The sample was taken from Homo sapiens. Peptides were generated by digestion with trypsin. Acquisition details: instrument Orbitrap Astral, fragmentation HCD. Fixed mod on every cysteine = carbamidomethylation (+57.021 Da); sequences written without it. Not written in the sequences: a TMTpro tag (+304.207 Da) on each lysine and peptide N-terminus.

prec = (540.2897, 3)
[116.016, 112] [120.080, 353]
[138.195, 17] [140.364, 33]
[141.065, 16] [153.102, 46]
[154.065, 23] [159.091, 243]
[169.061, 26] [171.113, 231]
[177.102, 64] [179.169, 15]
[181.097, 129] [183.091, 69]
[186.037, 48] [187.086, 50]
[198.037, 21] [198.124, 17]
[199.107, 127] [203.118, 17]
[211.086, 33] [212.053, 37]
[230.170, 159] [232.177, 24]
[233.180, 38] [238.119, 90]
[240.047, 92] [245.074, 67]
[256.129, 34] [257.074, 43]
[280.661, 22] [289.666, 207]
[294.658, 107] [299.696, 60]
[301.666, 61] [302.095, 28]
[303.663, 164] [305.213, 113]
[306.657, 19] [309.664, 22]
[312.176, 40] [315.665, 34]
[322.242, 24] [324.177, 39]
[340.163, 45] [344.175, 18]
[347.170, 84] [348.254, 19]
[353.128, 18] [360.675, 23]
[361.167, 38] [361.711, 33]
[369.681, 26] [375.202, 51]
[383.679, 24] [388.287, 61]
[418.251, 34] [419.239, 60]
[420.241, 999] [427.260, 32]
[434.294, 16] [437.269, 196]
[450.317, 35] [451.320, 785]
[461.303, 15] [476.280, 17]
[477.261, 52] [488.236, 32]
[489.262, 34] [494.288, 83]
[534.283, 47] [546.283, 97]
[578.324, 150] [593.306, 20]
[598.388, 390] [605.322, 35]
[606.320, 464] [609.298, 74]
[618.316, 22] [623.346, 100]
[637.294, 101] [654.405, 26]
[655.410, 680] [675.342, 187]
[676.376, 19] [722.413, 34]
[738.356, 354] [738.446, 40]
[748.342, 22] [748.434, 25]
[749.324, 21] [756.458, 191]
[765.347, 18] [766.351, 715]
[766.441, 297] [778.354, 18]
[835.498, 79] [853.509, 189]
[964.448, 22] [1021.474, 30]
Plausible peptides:
1. DWCPTGFK [99%]
PTMs: only the fixed ones; Calculated mass: 1617.8470 Da; Intensity explained: 63%; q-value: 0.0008; Neutral mass: 1617.847 Da; Cleavage: one end was not made by the enzyme
Interpreted peaks: 420.24: b1, 451.32: y1, 766.35: b3, 655.41: y3, 606.32: b2, 598.39: y2, 738.36: a3, 120.08: immonium F, 159.09: immonium W, 171.11: internal PT-CO, 756.46: y4, 853.51: y5, 578.32: a2, 181.10: internal PT-H2O, 199.11: internal PT, 305.21: intact tag, 238.12: internal PTG-H2O, 835.50: y5-H2O, 299.70: y2^2+, 534.28: precursor-H2O^3+, 738.45: y4-H2O, 418.25: y5-H2O^2+, 256.13: internal PTG, 427.26: y5^2+, 1021.47: b6, 748.34: b3-H2O, 964.45: b5, 434.29: y1-NH3